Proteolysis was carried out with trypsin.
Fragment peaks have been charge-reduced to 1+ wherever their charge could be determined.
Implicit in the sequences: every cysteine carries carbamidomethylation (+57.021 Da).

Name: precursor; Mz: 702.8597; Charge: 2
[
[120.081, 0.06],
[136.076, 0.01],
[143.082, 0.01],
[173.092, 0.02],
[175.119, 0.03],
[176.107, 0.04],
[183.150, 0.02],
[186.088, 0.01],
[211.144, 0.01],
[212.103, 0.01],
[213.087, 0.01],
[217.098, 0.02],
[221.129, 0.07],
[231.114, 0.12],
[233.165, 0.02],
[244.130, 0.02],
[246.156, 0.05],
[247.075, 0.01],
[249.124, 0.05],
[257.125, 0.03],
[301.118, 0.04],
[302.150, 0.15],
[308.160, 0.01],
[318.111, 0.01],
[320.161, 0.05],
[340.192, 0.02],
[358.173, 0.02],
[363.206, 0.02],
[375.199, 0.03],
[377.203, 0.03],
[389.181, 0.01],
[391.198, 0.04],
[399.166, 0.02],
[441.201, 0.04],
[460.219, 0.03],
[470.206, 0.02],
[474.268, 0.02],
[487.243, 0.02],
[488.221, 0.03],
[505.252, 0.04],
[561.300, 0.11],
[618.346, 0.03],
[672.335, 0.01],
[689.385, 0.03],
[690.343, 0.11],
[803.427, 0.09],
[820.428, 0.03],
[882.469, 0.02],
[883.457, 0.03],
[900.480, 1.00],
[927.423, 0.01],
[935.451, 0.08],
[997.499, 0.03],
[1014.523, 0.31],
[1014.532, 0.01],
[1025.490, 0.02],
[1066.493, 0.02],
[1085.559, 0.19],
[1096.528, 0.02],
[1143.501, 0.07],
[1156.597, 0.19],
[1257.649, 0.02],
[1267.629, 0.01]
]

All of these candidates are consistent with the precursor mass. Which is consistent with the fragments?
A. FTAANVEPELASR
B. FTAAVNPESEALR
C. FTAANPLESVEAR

It's C: FTAANPLESVEAR.

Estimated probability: 0.99
Peak assignments: 120.081 -> imm(F); 143.082 -> internal-AA; 173.092 -> internal-TA; 175.119 -> y1; 183.150 -> internal-PL-CO; 186.088 -> internal-AN; 211.144 -> internal-PL; 212.103 -> internal-NP; 221.129 -> a2; 231.114 -> b2-H2O; 244.130 -> internal-TAA; 246.156 -> y2; 249.124 -> b2; 257.125 -> internal-AAN; 302.150 -> b3-H2O; 320.161 -> b3; 358.173 -> y3-NH3; 363.206 -> a4; 375.199 -> y3; 391.198 -> b4; 474.268 -> y4; 561.300 -> y5; 672.335 -> y6-H2O; 690.343 -> y6; 803.427 -> y7; 882.469 -> y8-H2O; 883.457 -> y8-NH3; 900.480 -> y8; 997.499 -> y9-NH3; 1014.523 -> y9; 1085.559 -> y10; 1156.597 -> y11; 1257.649 -> y12